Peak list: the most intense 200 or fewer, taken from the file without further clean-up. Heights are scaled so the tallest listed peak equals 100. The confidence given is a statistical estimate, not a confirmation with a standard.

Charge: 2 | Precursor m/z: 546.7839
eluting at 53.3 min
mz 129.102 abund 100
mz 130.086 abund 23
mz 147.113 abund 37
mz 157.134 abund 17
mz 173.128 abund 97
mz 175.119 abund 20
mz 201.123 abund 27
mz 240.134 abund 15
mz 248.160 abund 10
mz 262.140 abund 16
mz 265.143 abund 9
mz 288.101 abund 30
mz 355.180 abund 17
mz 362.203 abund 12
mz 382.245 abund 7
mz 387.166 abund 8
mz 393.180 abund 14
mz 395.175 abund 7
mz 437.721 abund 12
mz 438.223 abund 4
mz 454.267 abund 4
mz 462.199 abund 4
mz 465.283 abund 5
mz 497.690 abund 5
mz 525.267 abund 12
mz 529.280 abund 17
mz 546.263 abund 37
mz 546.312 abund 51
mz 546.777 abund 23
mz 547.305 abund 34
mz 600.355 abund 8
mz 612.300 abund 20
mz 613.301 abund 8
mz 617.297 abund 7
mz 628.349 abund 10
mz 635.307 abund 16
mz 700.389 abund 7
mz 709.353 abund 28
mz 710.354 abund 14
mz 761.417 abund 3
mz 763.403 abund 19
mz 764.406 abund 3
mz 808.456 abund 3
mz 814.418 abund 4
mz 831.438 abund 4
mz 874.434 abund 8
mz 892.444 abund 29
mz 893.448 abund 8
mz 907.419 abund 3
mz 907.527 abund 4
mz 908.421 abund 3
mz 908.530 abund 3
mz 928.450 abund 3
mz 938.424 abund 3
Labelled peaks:
147.11  y1
262.14  y2
393.18  y3
635.31  y5
763.40  y6
892.44  y7
201.12  b2
700.39  b6
129.10  y1-18
130.09  y1-17
617.30  y5-18
874.43  y7-18
437.72  y7-18^2
928.45  b8-18
173.13  a2
438.22  y7-18^2 M+1
764.41  y6 M+1
893.45  y7 M+1
Sequences that fit:
1. SLEKEIMDK	very high
Chemical formula: C46H81N11O17S | Calculated mass: 1091.5533 Da | Mass error: -0.0 ppm | Intensity explained: 48% | Bonds covered: 6 of 8 | From protein: Transcription factor A, mitochondrial (TFAM, Q00059) | Position in protein: 128-136 | Measured neutral mass: 1091.553 Da | Peptide ends: one end was not made by the enzyme | Residues the ladder does not order: S1-L2, E5-I6

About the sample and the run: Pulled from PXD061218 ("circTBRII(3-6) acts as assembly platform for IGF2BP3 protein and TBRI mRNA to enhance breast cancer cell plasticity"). The sample was prepared from Homo sapiens. Proteins were subjected to digestion with trypsin. Mass spectrometer Orbitrap Exploris 480, fragmentation HCD.